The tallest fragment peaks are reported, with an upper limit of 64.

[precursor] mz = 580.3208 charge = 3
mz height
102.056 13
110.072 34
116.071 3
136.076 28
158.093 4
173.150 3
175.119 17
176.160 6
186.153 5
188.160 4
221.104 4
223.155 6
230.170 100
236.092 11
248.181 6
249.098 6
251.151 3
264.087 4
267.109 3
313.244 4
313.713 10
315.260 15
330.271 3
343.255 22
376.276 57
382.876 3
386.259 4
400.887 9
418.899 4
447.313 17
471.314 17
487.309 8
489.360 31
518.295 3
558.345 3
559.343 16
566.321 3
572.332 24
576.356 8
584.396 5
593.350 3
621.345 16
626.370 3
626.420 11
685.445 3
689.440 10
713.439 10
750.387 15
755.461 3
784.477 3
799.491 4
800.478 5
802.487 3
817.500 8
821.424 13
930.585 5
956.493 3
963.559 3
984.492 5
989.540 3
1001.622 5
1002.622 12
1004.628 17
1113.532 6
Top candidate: [TMT6plex]-YK[Succinyl]EAYEHIK[TMT6plex] - 0.90
Modifications: a TMT 6/10/11-plex tag on the N-terminus, succinylation on K2 and a TMT 6/10/11-plex tag on K9 | Precursor error: +3.6 ppm | Explained intensity: 50% | Bonds covered: 7 of 8 | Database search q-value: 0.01 | From protein: Nebulin (Neb, A0A571BF58) | Observed mass: 1737.941 Da | Residues the ladder does not order: Y1-K2
Assignments: 102.06 E immonium; 110.07 H immonium; 136.08 Y immonium; 230.17 intact tag; 313.71 y3^2; 376.28 y1; 489.36 y2; 593.35 a2; 621.35 b2; 626.42 y3; 750.39 b3; 755.46 y4; 821.42 b4; 956.49 a5; 984.49 b5; 1113.53 b6

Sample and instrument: Sample organism: Mus musculus. Conditions of this sample: strain: C57BL/6 background; material: tibialis anterior muscle; health: mixed: healthy and Duchenne muscular dystrophy models; time: 16 weeks of age; multiplexed genotypes: wild type, mdx, mdx52 (3 mice each); fraction: IEF fraction 67. The digestion used trypsin. Acquisition details: instrument Q Exactive, fragmentation HCD.